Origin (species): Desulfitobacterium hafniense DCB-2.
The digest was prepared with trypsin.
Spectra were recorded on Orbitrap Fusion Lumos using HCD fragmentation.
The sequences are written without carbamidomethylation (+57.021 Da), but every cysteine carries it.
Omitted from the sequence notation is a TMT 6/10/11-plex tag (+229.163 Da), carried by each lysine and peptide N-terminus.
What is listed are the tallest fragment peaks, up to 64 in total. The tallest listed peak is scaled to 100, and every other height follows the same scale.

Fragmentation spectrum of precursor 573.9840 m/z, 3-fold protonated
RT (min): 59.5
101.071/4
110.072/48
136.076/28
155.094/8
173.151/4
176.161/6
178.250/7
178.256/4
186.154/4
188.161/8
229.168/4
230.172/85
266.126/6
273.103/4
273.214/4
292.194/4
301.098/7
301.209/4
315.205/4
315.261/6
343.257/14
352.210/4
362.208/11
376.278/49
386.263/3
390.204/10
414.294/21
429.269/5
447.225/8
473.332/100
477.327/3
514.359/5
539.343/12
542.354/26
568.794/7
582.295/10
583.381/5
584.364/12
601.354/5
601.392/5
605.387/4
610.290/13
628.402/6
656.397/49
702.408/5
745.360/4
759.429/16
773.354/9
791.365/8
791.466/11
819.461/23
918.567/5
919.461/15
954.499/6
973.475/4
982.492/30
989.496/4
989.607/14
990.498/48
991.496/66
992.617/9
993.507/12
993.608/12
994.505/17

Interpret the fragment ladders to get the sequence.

Precursor (3+) at m/z 573.9840: neutral mass 1718.930 Da.

y ions in order from the C-terminus, measured from water plus a proton (19.018):
y1 376.278: +357.260 = K(+229.16)
y2 473.332: +97.054 = P
y3 601.392: +128.060 = Q
MH+ - last y ion: 1118.55 = a stretch of undetermined residues

From the N-terminus, the b series, with one proton (1.007) as its origin:
b1 343.257: +342.250 = L/I with the terminal +229.16
b2 414.294: +71.037 = A
b3 542.354: +128.060 = Q
b4 656.397: +114.043 = N
b5 819.461: +163.064 = Y
b6 982.492: +163.031 = M(+31.99)

Given the precursor mass, the b ion at 982.492 and the y ion at 601.392 break bonds that are 137.06 apart: H

Peptide match LAQNYM(+31.99)HQPK; calc. mass 1718.918 Da. Note that the steps do not separate L from I.

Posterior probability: 0.90
Fragment annotation: Imm-Q (101.071) | Imm-H (110.072) | Imm-Y (136.076) | tag ion (230.172) | int HQ (266.126) | int M(+31.99)H-CO (273.103) | int M(+31.99)H (301.098) | a1 (315.261) | b1 (343.257) | y1 (376.278) | b2 (414.294) | y2 (473.332) | a3 (514.359) | b3 (542.354) | y3-H2O (583.381) | y3-NH3 (584.364) | y3 (601.392) | a4 (628.402) | b4 (656.397) | a5 (791.466) | b5 (819.461) | a6 (954.499) | b6 (982.492)